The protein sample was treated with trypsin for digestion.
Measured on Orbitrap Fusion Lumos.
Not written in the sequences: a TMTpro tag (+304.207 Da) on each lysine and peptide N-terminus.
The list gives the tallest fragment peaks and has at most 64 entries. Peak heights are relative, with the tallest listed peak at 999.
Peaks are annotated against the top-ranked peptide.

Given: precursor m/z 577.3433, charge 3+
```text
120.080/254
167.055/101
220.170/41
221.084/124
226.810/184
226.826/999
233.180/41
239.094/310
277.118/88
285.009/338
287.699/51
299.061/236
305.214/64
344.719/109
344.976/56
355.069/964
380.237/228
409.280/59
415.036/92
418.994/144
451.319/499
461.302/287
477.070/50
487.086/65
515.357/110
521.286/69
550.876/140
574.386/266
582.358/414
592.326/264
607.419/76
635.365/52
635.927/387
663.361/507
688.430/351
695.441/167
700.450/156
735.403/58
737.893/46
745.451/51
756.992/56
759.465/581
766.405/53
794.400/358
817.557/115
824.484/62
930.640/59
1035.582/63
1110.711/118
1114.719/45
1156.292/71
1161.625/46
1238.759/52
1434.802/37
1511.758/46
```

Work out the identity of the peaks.
b5: 759.465
y1: 451.319
y2: 582.358
b4: 688.430
b2: 461.302
b3: 574.386
immonium F: 120.080
y3: 695.441
whole tag: 305.214
b7: 1035.582
y4: 824.484
y8++: 635.365

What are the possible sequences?
1. GVLNAFELMK, confident